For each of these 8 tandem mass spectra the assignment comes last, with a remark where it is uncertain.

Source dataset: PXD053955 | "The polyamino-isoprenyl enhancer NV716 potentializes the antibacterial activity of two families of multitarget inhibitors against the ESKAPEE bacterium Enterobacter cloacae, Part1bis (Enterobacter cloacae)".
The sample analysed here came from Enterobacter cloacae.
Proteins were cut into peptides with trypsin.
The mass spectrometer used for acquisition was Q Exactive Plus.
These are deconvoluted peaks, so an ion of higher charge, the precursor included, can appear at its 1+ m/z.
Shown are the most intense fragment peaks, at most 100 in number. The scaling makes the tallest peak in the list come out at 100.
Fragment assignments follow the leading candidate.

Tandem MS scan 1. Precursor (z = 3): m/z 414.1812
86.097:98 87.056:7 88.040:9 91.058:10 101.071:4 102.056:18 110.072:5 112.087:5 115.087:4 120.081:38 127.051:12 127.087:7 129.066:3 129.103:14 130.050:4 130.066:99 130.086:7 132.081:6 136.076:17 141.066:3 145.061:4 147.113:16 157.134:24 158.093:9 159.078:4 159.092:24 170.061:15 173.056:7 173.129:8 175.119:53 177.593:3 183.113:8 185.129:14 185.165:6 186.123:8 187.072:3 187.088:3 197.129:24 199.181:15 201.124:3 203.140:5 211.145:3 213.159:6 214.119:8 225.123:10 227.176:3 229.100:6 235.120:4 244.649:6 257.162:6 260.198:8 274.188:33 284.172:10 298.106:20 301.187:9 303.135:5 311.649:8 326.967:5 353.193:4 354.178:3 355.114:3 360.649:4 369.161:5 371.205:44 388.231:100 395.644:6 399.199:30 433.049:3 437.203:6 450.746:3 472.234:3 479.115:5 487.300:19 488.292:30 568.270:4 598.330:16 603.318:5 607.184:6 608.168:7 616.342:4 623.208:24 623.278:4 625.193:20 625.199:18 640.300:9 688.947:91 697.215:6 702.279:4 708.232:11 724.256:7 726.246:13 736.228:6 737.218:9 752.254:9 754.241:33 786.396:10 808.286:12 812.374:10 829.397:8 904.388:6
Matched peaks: {"175.119": "y1", "274.188": "y2", "388.231": "y3", "487.300": "y4", "616.342": "y5", "625.193": "b5", "754.241": "b6", "158.093": "y1-17", "257.162": "y2-17", "371.205": "y3-17", "598.330": "y5-18", "607.184": "b5-18", "608.168": "b5-17", "736.228": "b6-18", "737.218": "b6-17", "726.246": "a6", "87.056": "Imm-N", "101.071": "Imm-Q", "102.056": "Imm-E", "112.087": "Imm-R-17", "159.092": "Imm-W"}
Proposed peptide: GDWQNEVNVR, carrying an aluminium ion in place of three protons (+23.958 Da) at an undetermined site
Match probability: 0.90
Alternatives: none

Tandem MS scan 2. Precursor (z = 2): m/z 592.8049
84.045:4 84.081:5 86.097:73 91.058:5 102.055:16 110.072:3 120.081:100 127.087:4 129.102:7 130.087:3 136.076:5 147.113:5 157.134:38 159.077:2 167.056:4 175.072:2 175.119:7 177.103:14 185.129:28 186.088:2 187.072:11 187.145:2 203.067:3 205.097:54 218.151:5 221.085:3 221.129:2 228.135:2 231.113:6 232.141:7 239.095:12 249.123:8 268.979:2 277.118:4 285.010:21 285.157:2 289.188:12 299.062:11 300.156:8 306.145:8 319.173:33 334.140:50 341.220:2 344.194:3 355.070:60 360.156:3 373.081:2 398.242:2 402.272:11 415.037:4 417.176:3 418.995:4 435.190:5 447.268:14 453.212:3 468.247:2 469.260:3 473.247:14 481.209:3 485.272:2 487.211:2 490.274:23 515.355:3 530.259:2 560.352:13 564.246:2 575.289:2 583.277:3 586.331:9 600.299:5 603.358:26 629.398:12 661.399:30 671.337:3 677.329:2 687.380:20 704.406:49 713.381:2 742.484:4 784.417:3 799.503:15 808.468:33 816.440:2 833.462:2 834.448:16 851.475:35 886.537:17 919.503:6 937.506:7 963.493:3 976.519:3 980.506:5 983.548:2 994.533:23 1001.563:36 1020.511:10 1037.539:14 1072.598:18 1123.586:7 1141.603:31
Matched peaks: {"175.119": "y1", "232.141": "y2", "319.173": "y3", "490.274": "y4", "603.358": "y5", "704.406": "y6", "851.475": "y7", "1037.539": "y9", "205.097": "b2", "334.140": "b3", "481.209": "b4", "473.247": "y4-17", "586.331": "y5-17", "687.380": "y6-17", "344.194": "y6-17(2+)", "833.462": "y7-18", "834.448": "y7-17", "963.493": "y8-17", "1020.511": "y9-17", "564.246": "b5-18", "677.329": "b6-18", "177.103": "a2", "306.145": "a3", "453.212": "a4", "159.077": "int(GE-28)", "187.072": "int(GE)", "221.129": "int(FT-28)", "231.113": "int(FT-18)", "249.123": "int(FT)", "277.118": "int(EF)", "435.190": "int(GEFT)", "84.045": "Imm-E-18", "86.097": "Imm-L/I", "102.055": "Imm-E", "120.081": "Imm-F"}
Proposed peptide: FGEFTLK(+43.01)SGR
Match probability: 0.90
Alternatives: none
Formula: C53H81N15O16
Share of listed intensity explained: 52%
Cleavages seen: 9 of 9
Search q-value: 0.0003

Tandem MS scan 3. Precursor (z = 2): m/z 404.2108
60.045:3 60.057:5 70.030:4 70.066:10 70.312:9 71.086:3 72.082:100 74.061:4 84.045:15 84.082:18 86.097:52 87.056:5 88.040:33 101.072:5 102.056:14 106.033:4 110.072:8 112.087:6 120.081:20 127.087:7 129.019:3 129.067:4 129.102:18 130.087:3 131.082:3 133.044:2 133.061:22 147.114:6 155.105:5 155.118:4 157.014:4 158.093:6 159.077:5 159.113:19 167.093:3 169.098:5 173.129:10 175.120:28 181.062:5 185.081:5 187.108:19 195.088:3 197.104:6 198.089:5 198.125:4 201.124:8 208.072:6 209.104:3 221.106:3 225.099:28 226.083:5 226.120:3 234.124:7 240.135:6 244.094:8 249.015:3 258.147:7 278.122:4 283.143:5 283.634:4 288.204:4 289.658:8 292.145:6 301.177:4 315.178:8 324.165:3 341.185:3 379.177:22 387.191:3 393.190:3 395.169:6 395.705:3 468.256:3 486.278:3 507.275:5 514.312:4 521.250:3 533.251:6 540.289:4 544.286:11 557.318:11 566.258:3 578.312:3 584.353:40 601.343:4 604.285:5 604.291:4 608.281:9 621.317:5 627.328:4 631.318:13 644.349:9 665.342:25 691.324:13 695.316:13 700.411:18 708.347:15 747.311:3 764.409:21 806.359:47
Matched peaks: {"175.120": "y1", "379.177": "y3", "621.317": "y5", "708.347": "y6", "187.108": "b2", "258.147": "b3", "158.093": "y1-17", "315.178": "y3-64", "486.278": "y4-64", "533.251": "y4-17", "557.318": "y5-64", "604.285": "y5-17", "644.349": "y6-64", "691.324": "y6-17", "169.098": "b2-18", "240.135": "b3-18", "468.256": "b5-18", "159.113": "a2", "60.045": "Imm-S", "72.082": "Imm-V", "112.087": "Imm-R-17"}
Proposed peptide: VSAK(+43.01)GM(+15.99)R
Match probability: 0.85
Alternatives: none
Formula: C31H58N12O11S
Share of listed intensity explained: 30%
Cleavages seen: 5 of 6
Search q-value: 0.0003
Protein: Large ribosomal subunit protein bL28 (rpmB, A0A094ZZS5)
Organism: Enterobacter cloacae

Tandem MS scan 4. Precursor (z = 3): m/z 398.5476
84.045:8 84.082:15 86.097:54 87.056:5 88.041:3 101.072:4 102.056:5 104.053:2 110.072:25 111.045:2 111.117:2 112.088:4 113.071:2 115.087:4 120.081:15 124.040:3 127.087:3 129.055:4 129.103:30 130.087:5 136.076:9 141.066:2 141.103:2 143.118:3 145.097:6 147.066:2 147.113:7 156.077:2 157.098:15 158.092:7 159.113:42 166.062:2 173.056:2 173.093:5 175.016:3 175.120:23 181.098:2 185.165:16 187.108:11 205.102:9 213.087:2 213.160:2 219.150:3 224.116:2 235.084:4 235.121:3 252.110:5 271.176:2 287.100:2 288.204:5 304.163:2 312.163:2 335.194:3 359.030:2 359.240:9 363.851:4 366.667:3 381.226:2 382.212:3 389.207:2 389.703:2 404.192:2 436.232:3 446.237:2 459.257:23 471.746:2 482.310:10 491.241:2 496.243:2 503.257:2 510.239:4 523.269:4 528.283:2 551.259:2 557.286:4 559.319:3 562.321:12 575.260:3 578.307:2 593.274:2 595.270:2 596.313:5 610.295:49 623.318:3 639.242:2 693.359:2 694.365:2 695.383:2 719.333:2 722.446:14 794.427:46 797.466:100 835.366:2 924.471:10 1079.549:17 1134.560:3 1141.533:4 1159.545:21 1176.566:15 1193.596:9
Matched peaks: {"147.113": "y1", "459.257": "y5", "596.313": "y6", "695.383": "y7", "491.241": "y10(2+)", "213.160": "b2", "129.103": "y1-18", "130.087": "y1-17", "173.093": "y4-17(2+)", "578.307": "y6-18", "185.165": "a2", "84.082": "Imm-K-17", "86.097": "Imm-L/I", "87.056": "Imm-N", "110.072": "Imm-H"}
Proposed peptide: IVGN(+0.98)NVHPGSAK
Match probability: 0.45
Alternatives: IVGNN(+0.98)VHPGSAK, 0.35

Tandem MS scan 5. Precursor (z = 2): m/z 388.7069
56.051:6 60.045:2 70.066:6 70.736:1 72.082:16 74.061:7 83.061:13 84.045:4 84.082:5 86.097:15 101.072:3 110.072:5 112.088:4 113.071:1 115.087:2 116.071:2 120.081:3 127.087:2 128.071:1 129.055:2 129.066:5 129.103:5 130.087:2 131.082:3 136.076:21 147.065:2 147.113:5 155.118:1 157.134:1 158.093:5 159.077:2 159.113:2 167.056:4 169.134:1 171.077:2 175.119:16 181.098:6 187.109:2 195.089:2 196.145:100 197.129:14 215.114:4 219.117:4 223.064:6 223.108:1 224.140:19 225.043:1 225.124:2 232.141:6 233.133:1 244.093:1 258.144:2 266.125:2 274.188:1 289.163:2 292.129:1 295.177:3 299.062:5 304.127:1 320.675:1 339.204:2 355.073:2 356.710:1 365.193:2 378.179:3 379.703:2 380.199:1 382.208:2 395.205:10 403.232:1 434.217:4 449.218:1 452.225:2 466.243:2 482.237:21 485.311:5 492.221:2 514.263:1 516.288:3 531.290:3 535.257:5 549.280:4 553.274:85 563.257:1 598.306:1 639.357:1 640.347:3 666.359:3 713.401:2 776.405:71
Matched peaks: -
Proposed peptide: no confident match

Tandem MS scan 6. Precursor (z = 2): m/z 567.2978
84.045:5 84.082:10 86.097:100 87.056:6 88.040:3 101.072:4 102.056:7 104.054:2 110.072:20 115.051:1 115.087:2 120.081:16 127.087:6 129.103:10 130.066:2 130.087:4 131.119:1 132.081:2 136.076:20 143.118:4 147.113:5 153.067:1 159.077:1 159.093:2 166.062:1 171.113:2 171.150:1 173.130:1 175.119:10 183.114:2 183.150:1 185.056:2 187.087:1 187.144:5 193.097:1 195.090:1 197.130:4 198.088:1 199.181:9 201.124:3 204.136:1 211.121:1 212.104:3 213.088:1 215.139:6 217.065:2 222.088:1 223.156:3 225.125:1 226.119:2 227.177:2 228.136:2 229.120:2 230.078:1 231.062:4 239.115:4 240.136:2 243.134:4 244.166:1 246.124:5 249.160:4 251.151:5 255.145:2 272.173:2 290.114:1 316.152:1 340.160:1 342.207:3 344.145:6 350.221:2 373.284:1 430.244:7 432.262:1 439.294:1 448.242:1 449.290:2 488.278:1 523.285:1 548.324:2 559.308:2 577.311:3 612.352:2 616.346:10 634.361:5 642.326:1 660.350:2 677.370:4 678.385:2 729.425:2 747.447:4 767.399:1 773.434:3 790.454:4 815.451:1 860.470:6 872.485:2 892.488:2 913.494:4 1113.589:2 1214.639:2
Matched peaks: {"147.113": "y1", "548.324": "y4", "677.370": "y5", "790.454": "y6", "231.062": "b2", "344.145": "b3", "129.103": "y1-18", "130.087": "y1-17", "773.434": "y6-17", "88.040": "a1", "316.152": "a3", "84.045": "Imm-E-18", "84.082": "Imm-K-17", "86.097": "Imm-L/I", "102.056": "Imm-E", "104.054": "Imm-M"}
Proposed peptide: DDIIEVMK(+43.01)K
Match probability: 0.65
Alternatives: none

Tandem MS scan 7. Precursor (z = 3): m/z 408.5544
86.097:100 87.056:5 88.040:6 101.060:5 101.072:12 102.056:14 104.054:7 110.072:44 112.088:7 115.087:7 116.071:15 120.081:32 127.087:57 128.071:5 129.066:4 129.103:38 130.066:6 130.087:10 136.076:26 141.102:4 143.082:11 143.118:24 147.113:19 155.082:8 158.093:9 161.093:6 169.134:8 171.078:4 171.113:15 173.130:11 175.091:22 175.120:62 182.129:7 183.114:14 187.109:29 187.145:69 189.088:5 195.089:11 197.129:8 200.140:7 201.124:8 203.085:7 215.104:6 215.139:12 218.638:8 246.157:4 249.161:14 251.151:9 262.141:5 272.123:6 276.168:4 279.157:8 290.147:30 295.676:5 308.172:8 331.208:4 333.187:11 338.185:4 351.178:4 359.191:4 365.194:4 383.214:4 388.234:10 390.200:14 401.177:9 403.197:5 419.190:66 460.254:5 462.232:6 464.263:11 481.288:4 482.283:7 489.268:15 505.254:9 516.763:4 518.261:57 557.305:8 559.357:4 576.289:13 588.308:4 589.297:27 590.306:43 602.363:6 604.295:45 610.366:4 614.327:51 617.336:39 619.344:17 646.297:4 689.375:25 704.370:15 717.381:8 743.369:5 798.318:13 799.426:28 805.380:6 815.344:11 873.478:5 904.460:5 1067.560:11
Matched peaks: {"175.120": "y1", "290.147": "y2", "419.190": "y3", "518.261": "y4", "589.297": "y5", "171.113": "b2", "308.172": "b3", "365.194": "b4", "464.263": "b5", "158.093": "y1-17", "401.177": "y3-18", "743.369": "y6-17", "689.375": "b7-17", "516.763": "b10-17(2+)", "143.118": "a2", "351.178": "int(GHGV)", "86.097": "Imm-L/I", "88.040": "Imm-D", "102.056": "Imm-E", "110.072": "Imm-H", "112.088": "Imm-R-17"}
Proposed peptide: IGHGVK(+43.01)AVEDR
Match probability: 0.90
Alternatives: none
Formula: C51H86N18O17
Share of listed intensity explained: 34%
Cleavages seen: 9 of 10
Protein: Adenosine deaminase (add, A0AAW6RYK0)
Organism: Enterobacter cloacae

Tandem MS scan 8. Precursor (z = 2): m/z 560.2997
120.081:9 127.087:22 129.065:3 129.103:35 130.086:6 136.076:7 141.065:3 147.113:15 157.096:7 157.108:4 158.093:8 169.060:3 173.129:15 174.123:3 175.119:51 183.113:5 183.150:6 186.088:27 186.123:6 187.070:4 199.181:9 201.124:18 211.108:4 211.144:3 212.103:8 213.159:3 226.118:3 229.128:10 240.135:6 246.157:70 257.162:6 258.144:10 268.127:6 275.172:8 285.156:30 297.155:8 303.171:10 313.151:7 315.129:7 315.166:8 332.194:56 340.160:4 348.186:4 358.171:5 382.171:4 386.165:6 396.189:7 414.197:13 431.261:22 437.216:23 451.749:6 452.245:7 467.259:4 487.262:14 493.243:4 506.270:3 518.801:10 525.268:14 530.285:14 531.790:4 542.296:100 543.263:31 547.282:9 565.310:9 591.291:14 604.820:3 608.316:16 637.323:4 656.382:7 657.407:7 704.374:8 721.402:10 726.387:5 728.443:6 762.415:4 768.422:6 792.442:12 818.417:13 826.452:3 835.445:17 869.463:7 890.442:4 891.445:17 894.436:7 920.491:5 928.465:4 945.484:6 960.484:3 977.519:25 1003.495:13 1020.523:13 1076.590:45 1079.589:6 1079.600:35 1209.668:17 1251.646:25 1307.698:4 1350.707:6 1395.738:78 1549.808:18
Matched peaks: {"175.119": "y1", "437.216": "y3", "608.316": "y4", "721.402": "y5", "835.445": "y6", "1020.523": "y8", "157.096": "b2", "285.156": "b3", "945.484": "b8", "157.108": "y1-18", "158.093": "y1-17", "591.291": "y4-17", "704.374": "y5-17", "818.417": "y6-17", "1003.495": "y8-17", "268.127": "b3-17", "382.171": "b4-17", "129.103": "a2", "257.162": "a3", "120.081": "Imm-F"}
Proposed peptide: VGQNLK(+43.01)FDR
Match probability: 0.90
Alternatives: none
Formula: C48H78N16O15
Share of listed intensity explained: 22%
Cleavages seen: 7 of 8
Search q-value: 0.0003
Protein: DNA polymerase I (polA, A0A7H8UB50)
Organism: Enterobacter cloacae